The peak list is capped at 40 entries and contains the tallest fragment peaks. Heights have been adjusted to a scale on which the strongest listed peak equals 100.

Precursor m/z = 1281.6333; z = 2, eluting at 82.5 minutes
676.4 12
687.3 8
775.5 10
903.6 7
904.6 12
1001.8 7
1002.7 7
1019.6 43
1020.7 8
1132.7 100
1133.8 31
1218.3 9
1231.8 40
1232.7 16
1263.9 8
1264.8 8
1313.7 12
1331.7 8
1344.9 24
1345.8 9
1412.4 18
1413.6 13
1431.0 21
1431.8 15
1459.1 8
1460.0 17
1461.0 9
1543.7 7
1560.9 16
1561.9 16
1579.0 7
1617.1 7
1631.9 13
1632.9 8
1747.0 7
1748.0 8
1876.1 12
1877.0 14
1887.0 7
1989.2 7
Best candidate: ESDELIEDATDLVLDEVTEALSR
Estimated probability: 90%
Mods: none; Molecular formula: C107H176N26O46; Matched intensity: 85%; Neutral mass: 2561.252 Da
Annotation:
ion	m/z
y_10+	1132.7
y_9+	1019.6
y_11+	1231.8
y_10+ isotope	1133.8
y_12+	1344.9
b_13+	1431.0
y_13+	1460.0
y_14+	1560.9
y_11+ isotope	1232.7
y_14+ isotope	1561.9
b_13+ isotope	1431.8
y_17+ isotope	1877.0
y_15+	1631.9
y_8+	904.6
y_17+	1876.1
b_12-H2O+	1313.7
y_6+	676.4
y_7+	775.5
y_12+ isotope	1345.8
y_13+ isotope	1461.0
b_12+	1331.7
y_16+ isotope	1748.0
y_15+ isotope	1632.9
y_9+ isotope	1020.7
b_6+	687.3
b_14+	1543.7
b_17+	1887.0
y_16+	1747.0
y_18+	1989.2
a_8+	903.6

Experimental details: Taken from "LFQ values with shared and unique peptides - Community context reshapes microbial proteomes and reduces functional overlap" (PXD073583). Sample details: medium: YCFA medium. The digesting enzyme was trypsin. Peptide fragmentation: CID. Fragments were measured at unit resolution, so match them within 0.5 m/z.